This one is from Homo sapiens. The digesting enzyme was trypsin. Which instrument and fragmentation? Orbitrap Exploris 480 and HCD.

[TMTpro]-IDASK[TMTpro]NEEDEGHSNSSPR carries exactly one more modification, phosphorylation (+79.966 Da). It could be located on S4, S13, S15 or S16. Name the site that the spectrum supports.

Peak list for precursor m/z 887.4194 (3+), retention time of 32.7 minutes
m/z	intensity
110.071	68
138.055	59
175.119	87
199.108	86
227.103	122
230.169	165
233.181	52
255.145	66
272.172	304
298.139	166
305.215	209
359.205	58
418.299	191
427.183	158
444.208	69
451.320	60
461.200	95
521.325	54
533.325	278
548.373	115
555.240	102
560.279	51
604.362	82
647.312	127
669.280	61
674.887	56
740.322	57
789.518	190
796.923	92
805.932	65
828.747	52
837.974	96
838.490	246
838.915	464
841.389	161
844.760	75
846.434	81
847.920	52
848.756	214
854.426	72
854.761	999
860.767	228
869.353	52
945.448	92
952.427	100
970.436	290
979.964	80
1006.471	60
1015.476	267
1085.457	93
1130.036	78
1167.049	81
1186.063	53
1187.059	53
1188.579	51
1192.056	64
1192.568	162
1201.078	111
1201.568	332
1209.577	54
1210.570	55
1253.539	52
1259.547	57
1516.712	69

S4 accounts for y6 at 647.312, y8 at 841.389 and y9 at 970.436, which S13 cannot do. Compatible with y6 at 647.312, y8 at 841.389 and y9 at 970.436: S4. Not compatible: S15. y6 at 647.312, y8 at 841.389 and y9 at 970.436: consistent with S4, not with S16. It is on S4, making the peptide [TMTpro]-IDAS[Phospho]K[TMTpro]NEEDEGHSNSSPR.

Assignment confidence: firm, 99%
Assignments:
mz,ion
110.071,Imm-H
175.119,y1
255.145,y2-NH3
272.172,y2
305.215,intact tag
359.205,y3
418.299,b1
533.325,b2
560.279,y5
604.362,b3
647.312,y6
674.887,b7-H3PO4++
796.923,b9-H3PO4++
841.389,y8
854.761,precursor-H3PO4+++
945.448,y14++
952.427,y9-H2O
970.436,y9
979.964,y15-H3PO4++
1015.476,y16-H3PO4++
1085.457,y10